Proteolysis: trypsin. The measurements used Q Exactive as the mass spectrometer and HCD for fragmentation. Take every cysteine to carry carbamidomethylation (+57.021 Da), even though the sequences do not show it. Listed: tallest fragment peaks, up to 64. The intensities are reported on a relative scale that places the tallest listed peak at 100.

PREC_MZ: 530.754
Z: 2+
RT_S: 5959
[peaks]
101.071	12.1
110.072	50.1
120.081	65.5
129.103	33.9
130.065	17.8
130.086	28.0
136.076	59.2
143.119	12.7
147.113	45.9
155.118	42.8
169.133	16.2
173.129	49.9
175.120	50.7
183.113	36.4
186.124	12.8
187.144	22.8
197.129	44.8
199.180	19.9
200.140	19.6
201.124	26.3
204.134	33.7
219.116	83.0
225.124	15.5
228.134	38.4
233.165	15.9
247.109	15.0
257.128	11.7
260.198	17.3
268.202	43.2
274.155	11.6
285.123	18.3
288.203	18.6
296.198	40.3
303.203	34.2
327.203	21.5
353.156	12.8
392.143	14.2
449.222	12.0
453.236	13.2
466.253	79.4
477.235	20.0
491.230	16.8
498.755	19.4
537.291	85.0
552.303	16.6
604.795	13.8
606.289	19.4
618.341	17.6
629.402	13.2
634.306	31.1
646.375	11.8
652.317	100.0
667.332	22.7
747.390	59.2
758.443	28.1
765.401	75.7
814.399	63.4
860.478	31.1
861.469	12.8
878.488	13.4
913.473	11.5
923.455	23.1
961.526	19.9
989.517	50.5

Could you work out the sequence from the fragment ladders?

The 2+ precursor ion, m/z 530.754, has neutral mass 1059.493 Da.

Stepping through the y ions from the C-terminus, beginning from water plus a proton (19.018):
y1 147.113: +128.095 = K
y2 260.198: +113.085 = L/I
y4 552.303: +292.105 = possibly E + Y (order not shown)
y5 667.332: +115.029 = D
y6 814.399: +147.067 = F
y7 913.473: +99.074 = V
Last y -> MH+ (whole peptide): 147.03 = M(+15.99)

Together the steps give M[Oxidation]VFD(292.105 Da)LK, with each open stretch written as its mass. Each L may be isoleucine.

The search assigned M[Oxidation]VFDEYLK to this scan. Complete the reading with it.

292.105 Da is EY, whose residues add up to 292.106.
Calculated mass 1059.495 Da; observed 1059.493 Da.

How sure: 0.99
Fragment ions: imm. F = 120.081 | y1-H2O = 129.103 | y1-NH3 = 130.086 | imm. Y = 136.076 | y1 = 147.113 | b2-CH4SO = 183.113 | a2 = 219.116 | b2 = 247.109 | y2 = 260.198 | int. FDE = 392.143 | precursor-CH4SO 2+ = 498.755 | y4 = 552.303 | y5 = 667.332 | y6 = 814.399 | y7 = 913.473